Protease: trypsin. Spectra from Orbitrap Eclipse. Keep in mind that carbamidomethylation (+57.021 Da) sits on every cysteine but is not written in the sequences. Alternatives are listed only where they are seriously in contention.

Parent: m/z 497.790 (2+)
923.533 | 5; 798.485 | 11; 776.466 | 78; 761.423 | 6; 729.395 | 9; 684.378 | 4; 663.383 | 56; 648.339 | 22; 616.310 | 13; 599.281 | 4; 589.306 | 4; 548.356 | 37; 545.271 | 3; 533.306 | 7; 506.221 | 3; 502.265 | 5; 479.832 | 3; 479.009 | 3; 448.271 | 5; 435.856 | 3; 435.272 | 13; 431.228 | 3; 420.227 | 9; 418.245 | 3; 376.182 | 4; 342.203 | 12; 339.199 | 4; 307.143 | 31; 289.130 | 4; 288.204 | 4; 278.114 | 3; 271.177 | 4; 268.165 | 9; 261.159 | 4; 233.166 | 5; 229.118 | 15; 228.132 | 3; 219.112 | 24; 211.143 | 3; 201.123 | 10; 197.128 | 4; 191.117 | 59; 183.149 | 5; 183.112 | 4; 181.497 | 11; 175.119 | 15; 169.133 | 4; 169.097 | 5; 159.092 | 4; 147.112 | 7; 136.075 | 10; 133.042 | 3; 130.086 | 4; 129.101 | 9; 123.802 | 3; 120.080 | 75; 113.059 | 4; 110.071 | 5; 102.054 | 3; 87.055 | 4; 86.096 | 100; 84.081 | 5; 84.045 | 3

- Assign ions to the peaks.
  [(86.096, "imm. L/I"), (120.080, "imm. F"), (175.119, "y1"), (191.117, "a2"), (201.123, "internal-LD-CO"), (219.112, "b2"), (229.118, "internal-LD"), (233.166, "internal-FL-CO"), (261.159, "internal-FL"), (271.177, "y2-NH3"), (288.204, "y2"), (342.203, "internal-LDL"), (418.245, "y3-NH3"), (435.272, "y3"), (548.356, "y4"), (663.383, "y5"), (776.466, "y6"), (923.533, "y7")]

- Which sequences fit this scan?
  AFLDLFLR
Certainty: 99%
Other possibilities: -

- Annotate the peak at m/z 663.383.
  The ion at m/z 663.383 is y5, corresponding to the last 5 residues (DLFLR), charge 1+.